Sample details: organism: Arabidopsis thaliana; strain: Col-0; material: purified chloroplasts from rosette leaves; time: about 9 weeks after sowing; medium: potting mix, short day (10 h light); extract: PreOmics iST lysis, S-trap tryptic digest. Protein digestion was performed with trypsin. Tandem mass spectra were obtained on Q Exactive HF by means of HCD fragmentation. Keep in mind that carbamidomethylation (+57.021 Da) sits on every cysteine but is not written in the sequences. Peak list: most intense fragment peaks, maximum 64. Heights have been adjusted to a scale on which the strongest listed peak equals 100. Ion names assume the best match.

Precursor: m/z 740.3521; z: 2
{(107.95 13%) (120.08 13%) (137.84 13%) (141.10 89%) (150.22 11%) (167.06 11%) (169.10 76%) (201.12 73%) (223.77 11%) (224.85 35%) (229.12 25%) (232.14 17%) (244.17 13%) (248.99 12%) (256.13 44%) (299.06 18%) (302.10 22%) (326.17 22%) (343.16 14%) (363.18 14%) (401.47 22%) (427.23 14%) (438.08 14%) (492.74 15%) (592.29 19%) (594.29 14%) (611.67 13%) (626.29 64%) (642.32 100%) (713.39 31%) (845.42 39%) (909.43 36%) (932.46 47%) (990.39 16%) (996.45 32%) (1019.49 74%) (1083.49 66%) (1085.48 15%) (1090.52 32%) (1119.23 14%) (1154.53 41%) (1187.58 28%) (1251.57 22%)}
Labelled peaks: 201.12 (a2); 229.12 (b2); 232.14 (y2); 256.13 (internal PAS); 326.17 (b3); 343.16 (internal PASS); 363.18 (y3); 592.29 (y5); 594.29 (y12-CH4SO++); 626.29 (y12++); 845.42 (y8-CH4SO); 909.43 (y8); 932.46 (y9-CH4SO); 996.45 (y9); 1019.49 (y10-CH4SO); 1083.49 (y10); 1090.52 (y11-CH4SO); 1154.53 (y11); 1187.58 (y12-CH4SO); 1251.57 (y12)
First choice: DLPASSGIM[+15.9949]QTMGR
Confidence in the match: 0.99
Mods: oxidation on M9; Chemical formula: C59H102N18O22S2; Monoisotopic mass: 1478.6857 Da; Mass error: +2.6 ppm; Intensity explained: 55%; Backbone bonds with an ion: 8 of 13; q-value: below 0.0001; Order taken from the database: D1-L2, G7-M9, Q10-T11, G13-R14